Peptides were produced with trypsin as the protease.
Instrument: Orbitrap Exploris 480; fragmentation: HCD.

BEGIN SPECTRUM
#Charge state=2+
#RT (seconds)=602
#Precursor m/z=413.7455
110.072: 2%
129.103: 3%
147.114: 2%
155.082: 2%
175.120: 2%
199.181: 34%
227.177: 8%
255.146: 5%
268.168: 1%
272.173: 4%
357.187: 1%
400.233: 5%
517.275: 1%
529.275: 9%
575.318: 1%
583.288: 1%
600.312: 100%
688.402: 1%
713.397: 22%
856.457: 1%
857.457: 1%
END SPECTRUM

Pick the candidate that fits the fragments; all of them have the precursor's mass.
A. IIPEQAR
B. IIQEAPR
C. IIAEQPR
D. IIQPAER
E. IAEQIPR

The answer is IIAEQPR, option C.

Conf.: secure, 99%
Peak assignments:
- 175.120: y1+
- 199.181: a2+
- 227.177: b2+
- 255.146: y2-NH3+
- 272.173: y2+
- 400.233: y3+
- 529.275: y4+
- 583.288: y5-NH3+
- 600.312: y5+
- 713.397: y6+